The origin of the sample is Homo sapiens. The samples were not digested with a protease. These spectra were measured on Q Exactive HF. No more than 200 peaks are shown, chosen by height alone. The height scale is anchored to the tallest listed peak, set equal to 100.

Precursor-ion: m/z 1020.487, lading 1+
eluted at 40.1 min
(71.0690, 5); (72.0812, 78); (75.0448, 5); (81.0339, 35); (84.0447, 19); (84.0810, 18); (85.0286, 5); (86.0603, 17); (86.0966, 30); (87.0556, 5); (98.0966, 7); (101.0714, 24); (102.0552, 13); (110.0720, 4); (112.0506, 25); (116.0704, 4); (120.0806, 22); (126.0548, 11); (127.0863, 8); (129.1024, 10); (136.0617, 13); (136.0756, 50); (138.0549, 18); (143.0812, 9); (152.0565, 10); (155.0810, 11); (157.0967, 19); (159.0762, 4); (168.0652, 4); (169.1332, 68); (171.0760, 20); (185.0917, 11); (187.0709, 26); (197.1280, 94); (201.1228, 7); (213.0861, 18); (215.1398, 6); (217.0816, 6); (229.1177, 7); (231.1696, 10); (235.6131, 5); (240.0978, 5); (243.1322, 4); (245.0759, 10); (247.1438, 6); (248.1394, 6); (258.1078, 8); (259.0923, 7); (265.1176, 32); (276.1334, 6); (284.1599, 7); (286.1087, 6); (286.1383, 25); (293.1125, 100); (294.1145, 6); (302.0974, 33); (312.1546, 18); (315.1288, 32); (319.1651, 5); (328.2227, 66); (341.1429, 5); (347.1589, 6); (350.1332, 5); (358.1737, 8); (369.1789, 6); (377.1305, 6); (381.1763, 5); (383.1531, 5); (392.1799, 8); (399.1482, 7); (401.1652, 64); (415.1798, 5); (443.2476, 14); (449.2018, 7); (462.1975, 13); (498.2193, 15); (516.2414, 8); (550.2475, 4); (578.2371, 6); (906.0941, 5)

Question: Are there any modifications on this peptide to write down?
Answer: No.

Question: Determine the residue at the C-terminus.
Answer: Leucine or isoleucine, L/I.

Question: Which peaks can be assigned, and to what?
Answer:
b2 293.11
immonium V 72.08
y3 328.22
internal VGED 401.17
immonium Y 136.08
internal GED 302.10
a2 265.12
immonium L/I 86.10
internal EVG 286.14
immonium E-H2O 84.04
internal DPV 312.15
y4 443.25
immonium E 102.06
y2 231.17
b3 392.18
internal GEDP 399.15
b4 449.20
b2 13C 294.11
internal EVGE 415.18

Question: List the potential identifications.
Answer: YEVGEDPVL
Match confidence: very strong
Other candidates: n/a

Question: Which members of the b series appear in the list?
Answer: b2, b3 and b4.

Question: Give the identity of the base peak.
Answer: The signal at m/z 293.1125 is annotated b2: the first 2 residues (YE), charge 1+.